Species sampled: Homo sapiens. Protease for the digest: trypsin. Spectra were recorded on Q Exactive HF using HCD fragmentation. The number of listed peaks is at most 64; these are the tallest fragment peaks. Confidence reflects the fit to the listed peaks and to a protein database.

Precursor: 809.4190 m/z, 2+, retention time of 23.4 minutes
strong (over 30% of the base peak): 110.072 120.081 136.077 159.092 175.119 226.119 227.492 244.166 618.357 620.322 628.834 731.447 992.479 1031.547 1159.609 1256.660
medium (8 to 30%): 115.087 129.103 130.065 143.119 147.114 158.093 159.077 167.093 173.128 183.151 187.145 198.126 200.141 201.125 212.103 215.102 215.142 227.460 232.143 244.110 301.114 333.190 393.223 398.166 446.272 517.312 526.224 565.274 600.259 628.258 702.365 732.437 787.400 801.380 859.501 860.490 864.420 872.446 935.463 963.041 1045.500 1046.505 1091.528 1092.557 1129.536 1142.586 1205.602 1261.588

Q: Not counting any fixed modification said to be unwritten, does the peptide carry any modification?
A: Yes (carbamidomethylation on D6).

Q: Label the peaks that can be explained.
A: 628.834 is y11(2+), 120.081 is imm. F, 1256.660 is y11, 1031.547 is y9, 618.357 is y6, 175.119 is y1, 226.119 is internal PQ, 1159.609 is y10, 731.447 is y7, 620.322 is y11-NH3(2+), 215.102 is b2, 859.501 is y8, 517.312 is y5, 702.365 is y12(2+), 333.190 is y3, 159.077 is internal TG, 446.272 is y4, 398.166 is internal PQD[+57.0215], 1142.586 is y10-NH3, 232.143 is y2, 301.114 is internal QD[+57.0215], 158.093 is y1-NH3, 526.224 is internal PQD[+57.0215]Q, 198.126 is internal PQ-CO

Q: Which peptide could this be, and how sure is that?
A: VDFPQD[+57.0215]QLTALTGR, probability 90%

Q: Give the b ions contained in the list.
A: b2.

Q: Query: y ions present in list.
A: y1, y2, y3, y4, y5, y6, y7, y8, y9, y10, y11 and y12.